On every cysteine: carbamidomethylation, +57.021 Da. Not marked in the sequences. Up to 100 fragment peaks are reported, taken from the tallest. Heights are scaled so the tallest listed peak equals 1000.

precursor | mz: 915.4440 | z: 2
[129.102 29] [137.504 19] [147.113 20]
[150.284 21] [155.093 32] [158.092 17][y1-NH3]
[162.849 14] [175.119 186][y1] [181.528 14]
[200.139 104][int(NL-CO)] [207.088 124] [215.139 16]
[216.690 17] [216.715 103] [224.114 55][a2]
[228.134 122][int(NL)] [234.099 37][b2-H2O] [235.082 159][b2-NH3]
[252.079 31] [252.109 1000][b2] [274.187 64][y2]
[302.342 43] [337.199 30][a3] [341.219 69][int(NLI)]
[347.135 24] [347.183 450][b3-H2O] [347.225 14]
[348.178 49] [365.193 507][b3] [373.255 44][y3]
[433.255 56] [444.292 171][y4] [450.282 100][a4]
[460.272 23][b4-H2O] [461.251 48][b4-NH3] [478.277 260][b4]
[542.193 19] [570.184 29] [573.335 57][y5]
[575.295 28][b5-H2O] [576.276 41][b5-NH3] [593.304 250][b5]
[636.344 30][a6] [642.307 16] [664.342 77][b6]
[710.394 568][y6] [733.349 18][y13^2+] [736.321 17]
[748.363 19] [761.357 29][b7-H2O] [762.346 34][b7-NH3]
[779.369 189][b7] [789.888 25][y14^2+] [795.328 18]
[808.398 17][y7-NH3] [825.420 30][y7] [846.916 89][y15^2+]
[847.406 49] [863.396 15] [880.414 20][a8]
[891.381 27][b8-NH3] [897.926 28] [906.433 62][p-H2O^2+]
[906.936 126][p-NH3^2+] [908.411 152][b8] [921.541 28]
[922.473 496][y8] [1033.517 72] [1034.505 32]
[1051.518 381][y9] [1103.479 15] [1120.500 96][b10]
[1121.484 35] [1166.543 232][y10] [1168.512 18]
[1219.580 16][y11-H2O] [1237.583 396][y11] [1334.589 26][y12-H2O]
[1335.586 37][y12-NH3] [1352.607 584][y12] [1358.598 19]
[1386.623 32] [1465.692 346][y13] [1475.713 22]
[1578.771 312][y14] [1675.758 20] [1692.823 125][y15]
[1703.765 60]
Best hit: HNLIDADEPDHEAVVR, 0.70 or HNLLDADEPDHEAVVR, 0.30
Neutral mass: 1828.873 Da

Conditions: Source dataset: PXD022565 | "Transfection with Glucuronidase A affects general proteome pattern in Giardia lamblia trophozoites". Sampled organism(s): Giardia duodenalis assemblage B. Sample conditions: strain: WBC6; material: trophozoites; genotype: wild type (untransfected); medium: modified TYI-S-33. Digestion of the proteins employed trypsin. Instrument: Q Exactive HF, HCD.